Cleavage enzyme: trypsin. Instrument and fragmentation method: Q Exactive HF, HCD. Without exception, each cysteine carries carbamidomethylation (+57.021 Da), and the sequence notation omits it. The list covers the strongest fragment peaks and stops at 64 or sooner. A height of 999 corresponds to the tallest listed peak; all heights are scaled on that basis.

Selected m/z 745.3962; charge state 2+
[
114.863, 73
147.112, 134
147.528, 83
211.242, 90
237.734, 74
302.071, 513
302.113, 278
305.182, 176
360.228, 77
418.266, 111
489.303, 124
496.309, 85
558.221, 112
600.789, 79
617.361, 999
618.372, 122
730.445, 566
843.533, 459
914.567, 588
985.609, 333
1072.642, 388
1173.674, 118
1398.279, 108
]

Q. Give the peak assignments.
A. 147.112 (y1+), 305.182 (y3+), 418.266 (y4+), 489.303 (y5+), 617.361 (y7+), 730.445 (y8+), 843.533 (y9+), 914.567 (y10+), 985.609 (y11+), 1072.642 (y12+), 1173.674 (y13+)

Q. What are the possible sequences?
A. GGSDTSAALLGAALSAK (confidence 99%)

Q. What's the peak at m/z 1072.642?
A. The ion at m/z 1072.642 is y12+, corresponding to the last 12 residues (SAALLGAALSAK), charge 1+.

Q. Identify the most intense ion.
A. m/z 617.361 is identified as y7+, representing the last 7 residues (GAALSAK), charge 1+.

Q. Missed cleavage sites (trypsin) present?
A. The peptide contains none.

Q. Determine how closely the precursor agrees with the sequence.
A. The computed m/z is 745.3965; the error is therefore -0.4 ppm.